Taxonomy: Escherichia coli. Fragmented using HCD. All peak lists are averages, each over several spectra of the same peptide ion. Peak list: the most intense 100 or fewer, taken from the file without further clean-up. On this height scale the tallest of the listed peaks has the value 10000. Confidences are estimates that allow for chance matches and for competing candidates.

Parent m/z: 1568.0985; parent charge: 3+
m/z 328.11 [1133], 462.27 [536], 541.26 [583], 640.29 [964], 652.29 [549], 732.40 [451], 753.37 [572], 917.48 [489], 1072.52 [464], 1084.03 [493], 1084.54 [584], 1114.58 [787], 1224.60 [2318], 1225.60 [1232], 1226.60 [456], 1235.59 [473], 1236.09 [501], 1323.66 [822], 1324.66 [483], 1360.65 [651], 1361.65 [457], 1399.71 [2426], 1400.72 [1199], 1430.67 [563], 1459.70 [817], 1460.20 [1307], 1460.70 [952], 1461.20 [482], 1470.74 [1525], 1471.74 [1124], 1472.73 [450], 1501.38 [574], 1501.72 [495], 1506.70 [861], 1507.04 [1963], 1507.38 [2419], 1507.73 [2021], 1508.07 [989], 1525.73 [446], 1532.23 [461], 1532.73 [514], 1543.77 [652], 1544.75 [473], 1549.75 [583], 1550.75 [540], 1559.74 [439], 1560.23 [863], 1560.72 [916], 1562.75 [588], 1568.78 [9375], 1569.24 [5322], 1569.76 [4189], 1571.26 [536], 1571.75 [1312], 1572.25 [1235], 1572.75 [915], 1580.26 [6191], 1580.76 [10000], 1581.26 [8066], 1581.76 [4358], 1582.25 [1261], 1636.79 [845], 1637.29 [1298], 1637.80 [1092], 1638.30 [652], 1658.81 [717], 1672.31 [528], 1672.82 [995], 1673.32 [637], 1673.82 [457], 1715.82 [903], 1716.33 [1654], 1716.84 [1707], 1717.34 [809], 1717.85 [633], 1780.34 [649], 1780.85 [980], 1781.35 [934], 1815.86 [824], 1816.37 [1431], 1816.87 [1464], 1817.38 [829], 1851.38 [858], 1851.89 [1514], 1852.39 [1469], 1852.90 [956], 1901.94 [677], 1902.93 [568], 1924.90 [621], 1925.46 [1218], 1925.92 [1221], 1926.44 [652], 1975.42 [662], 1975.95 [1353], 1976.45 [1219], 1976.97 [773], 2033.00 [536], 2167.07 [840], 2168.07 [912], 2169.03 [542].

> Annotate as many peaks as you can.
  328.11 internal PDD
  462.27 y4
  640.29 b7
  732.40 y7
  753.37 b8
  917.48 y9
  1072.52 b11
  1084.03 y20++
  1084.54 y20++ iso1
  1224.60 y12
  1225.60 y12 iso1
  1226.60 y12 iso2
  1235.59 y23++
  1236.09 y23++ iso1
  1323.66 y13
  1324.66 y13 iso1
  1360.65 y25++
  1430.67 b15
  1459.70 y27++
  1460.20 y27++ iso1
  1460.70 y27++ iso2
  1461.20 y27++ iso3
  1470.74 y14
  1471.74 y14 iso1
  1472.73 y14 iso2
  1506.70 y44+++
  1507.04 y44+++ iso1
  1507.38 y44+++ iso2
  1507.73 y44+++ iso3
  1525.73 b16-H2O
  1543.77 b16
  1544.75 b16 iso1
  1571.26 y30-H2O++
  1571.75 y30-NH3++
  1572.25 y30-NH3++ iso1
  1572.75 y30-NH3++ iso2
  1580.26 y30++
  1580.76 y30++ iso1
  1581.26 y30++ iso2
  1581.76 y30++ iso3
  1636.79 y31++
  1637.29 y31++ iso1
  1637.80 y31++ iso2
  1638.30 y31++ iso3
  1672.31 y32++
  1672.82 y32++ iso1
  1673.32 y32++ iso2
  1673.82 y32++ iso3
  1715.82 y33++
  1716.33 y33++ iso1
  1716.84 y33++ iso2
  1717.34 y33++ iso3
  1780.34 y34++
  1780.85 y34++ iso1
  1781.35 y34++ iso2
  1815.86 y35++
  1816.37 y35++ iso1
  1816.87 y35++ iso2
  1817.38 y35++ iso3
  1851.38 y36++
  1851.89 y36++ iso1
  1852.39 y36++ iso2
  1852.90 y36++ iso3
  1901.94 y18
  1902.93 y18 iso1
  1924.90 y37++
  1975.42 y38++
  2167.07 y20
  2168.07 y20 iso1
  2169.03 y20 iso2

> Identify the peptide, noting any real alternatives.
{"IAPDDGALTFAAESALPGSPTHISTDHQGQFVFVGSYNAGNVSVTR": 0.99}